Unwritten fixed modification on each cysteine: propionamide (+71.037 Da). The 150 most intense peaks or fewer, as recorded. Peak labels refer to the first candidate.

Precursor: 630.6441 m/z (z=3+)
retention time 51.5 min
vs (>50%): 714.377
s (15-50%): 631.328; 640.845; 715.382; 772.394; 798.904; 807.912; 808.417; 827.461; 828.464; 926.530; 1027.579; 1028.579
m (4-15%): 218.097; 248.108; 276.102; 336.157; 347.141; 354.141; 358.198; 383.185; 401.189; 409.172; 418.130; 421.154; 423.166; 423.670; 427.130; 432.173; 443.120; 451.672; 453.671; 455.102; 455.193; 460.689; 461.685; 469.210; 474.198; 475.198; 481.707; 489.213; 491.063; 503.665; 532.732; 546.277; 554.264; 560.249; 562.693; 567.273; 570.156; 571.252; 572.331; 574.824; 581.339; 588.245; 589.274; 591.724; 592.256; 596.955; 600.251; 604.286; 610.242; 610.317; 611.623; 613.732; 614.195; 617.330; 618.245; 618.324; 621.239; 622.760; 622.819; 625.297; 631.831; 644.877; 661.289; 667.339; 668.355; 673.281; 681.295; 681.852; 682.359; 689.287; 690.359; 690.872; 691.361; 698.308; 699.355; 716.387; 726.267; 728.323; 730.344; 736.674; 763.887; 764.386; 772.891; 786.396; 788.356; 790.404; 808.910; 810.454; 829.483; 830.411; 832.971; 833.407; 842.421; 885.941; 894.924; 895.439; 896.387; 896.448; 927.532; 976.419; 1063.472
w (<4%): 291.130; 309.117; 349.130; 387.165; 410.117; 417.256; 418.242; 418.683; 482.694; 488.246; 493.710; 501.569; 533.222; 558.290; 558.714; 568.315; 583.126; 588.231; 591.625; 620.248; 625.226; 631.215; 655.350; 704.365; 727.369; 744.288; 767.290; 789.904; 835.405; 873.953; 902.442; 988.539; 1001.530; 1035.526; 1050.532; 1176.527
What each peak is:
248.108,a(2)
276.102,b(2)
336.157,AYT internal
347.141,b(3)
354.141,TN(deam)H internal
423.166,b(7)-H2O++
423.670,b(7)-H2O++ iso1
432.173,b(7)++
455.193,TN(deam)HT internal
482.694,b(8)++
596.955,y(15)+++
617.330,y(5)
681.852,y(12)-H2O++
682.359,y(12)-NH3++
690.872,y(12)++
714.377,y(6)
715.382,y(6) iso1
716.387,y(6) iso2
726.267,b(6)
728.323,b(13)-H2O++
763.887,y(13)-NH3++
764.386,y(13)-NH3++ iso1
772.394,y(13)++
772.891,y(13)++ iso1
798.904,y(14)-H2O++
807.912,y(14)++
808.417,y(14)++ iso1
827.461,y(7)
828.464,y(7) iso1
885.941,y(15)-H2O++
894.924,y(15)++
926.530,y(8)
927.532,y(8) iso1
1027.579,y(9)
1028.579,y(9) iso1
1063.472,b(9)
1176.527,b(10)
Peptide: TCAYTN(deam)HTVLPEALER
Confidence: high
Not ruled out: -
PTMs: deamidation on N6
Theoretical neutral mass: 1888.8989 Da
Mass error: +6.1 ppm
Bonds covered: 10 of 15
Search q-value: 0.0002

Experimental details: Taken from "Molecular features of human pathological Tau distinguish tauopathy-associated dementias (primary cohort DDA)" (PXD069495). The specimen is from Homo sapiens. Experimental condition: material: cerebral cortex; clinical group: Alzheimer disease; extract: sarkosyl-insoluble fraction. Proteolytic enzyme: trypsin. These spectra were measured on timsTOF Pro.